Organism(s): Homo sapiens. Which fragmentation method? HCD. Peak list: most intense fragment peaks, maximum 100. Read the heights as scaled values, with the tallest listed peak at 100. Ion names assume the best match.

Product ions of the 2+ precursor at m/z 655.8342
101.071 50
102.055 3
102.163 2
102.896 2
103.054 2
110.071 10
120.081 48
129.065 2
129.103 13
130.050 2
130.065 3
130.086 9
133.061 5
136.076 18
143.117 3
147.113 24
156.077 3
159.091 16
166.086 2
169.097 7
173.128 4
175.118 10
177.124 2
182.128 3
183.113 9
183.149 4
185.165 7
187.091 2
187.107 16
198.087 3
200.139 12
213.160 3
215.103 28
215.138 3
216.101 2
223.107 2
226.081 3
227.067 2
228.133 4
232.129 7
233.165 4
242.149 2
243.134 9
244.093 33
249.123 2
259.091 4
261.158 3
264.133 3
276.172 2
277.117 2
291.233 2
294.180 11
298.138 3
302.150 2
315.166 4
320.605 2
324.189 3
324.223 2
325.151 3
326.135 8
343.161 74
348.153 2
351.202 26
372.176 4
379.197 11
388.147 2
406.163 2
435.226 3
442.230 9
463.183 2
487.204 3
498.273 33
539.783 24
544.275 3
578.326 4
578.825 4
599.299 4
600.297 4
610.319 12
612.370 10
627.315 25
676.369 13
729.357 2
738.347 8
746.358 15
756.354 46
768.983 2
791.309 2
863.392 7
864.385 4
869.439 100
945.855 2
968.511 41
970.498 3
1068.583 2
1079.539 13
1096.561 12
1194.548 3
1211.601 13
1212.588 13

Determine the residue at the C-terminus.
K (lysine).

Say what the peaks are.
147.113 = y1, 294.180 = y2, 351.202 = y3, 498.273 = y4, 627.315 = y5, 756.354 = y6, 869.439 = y7, 435.226 = y7++, 968.511 = y8, 1096.561 = y9, 1211.601 = y10, 215.103 = b2, 343.161 = b3, 442.230 = b4, 129.103 = y1-H2O, 130.086 = y1-NH3, 276.172 = y2-H2O, 738.347 = y6-H2O, 1079.539 = y9-NH3, 539.783 = y9-H2O++, 325.151 = b3-H2O, 326.135 = b3-NH3, 187.107 = a2, 315.166 = a3, 185.165 = internal-VL-CO, 200.139 = internal-QV-CO, 213.160 = internal-VL, 215.138 = internal-LE-CO, 228.133 = internal-QV, 243.134 = internal-LE, 244.093 = internal-DQ, 249.123 = internal-EF-CO, 259.091 = internal-EE, 277.117 = internal-EF, 372.176 = internal-LEE, 388.147 = internal-EEF-H2O, 406.163 = internal-EEF, 463.183 = internal-EEFG, 101.071 = imm. Q, 102.055 = imm. E, 120.081 = imm. F

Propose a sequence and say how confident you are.
VDQVLEEFGFK (prob. 99%)

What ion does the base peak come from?
m/z 869.439, ion y7, the last 7 residues (LEEFGFK), charge 1+.

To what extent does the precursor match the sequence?
theoretical_mz=655.8350; error=-1.2 ppm.

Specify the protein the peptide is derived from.
Peroxisomal bifunctional enzyme (EHHADH, Q08426), residues 505 to 515.